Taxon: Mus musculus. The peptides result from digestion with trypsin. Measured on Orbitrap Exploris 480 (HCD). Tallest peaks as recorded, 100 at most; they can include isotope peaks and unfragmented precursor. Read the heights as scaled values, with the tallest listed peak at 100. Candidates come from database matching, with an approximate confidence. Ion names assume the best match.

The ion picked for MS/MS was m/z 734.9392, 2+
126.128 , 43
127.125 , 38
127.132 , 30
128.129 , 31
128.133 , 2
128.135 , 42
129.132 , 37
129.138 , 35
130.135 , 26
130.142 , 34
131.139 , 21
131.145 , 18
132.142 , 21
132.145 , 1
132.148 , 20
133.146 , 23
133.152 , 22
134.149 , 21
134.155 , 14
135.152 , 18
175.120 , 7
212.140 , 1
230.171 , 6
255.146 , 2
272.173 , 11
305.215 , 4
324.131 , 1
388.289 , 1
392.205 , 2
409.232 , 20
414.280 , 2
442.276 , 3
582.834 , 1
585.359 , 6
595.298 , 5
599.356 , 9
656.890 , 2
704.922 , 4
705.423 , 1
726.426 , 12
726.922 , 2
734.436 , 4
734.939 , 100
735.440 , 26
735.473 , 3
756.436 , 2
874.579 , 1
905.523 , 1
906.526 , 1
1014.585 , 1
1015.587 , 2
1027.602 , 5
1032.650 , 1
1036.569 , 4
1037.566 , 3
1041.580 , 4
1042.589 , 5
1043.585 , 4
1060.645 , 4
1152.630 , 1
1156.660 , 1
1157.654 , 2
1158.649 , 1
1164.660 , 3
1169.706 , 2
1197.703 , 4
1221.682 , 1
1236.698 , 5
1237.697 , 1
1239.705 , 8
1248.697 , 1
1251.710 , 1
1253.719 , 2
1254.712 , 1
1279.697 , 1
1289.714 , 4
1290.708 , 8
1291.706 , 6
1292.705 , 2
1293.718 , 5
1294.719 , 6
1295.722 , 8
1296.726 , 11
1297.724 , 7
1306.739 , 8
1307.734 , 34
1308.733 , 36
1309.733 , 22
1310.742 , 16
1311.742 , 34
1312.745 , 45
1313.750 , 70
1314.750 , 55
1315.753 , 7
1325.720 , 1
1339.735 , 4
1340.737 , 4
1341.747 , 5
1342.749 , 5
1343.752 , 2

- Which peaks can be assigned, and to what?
  175.120	y1
272.173	y2
409.232	y3
595.298	y5
1027.602	y6
442.276	b1
874.579	b2
1060.645	b4
1197.703	b5
599.356	b5++
255.146	y2-NH3
392.205	y3-NH3
414.280	a1
1032.650	a4
1169.706	a5
726.426	parent-NH3++
734.939	parent++
305.215	intact tag
126.128	reporter ion
127.125	reporter ion
127.132	reporter ion
128.129	reporter ion
128.133	reporter ion
128.135	reporter ion
129.132	reporter ion
129.138	reporter ion
130.135	reporter ion
130.142	reporter ion
131.139	reporter ion
131.145	reporter ion
132.142	reporter ion
132.145	reporter ion
132.148	reporter ion
133.146	reporter ion
133.152	reporter ion
134.149	reporter ion
134.155	reporter ion
135.152	reporter ion
726.922	parent-NH3++ iso1
735.440	parent++ iso1

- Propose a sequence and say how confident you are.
  (+304.21)-HK(+304.21)GEHPR (95%)

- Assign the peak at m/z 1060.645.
  The ion observed at m/z 1060.645 is b4. It represents the first 4 residues (HKGE), charge 1+.

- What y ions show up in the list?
  y1, y2, y3, y5 and y6.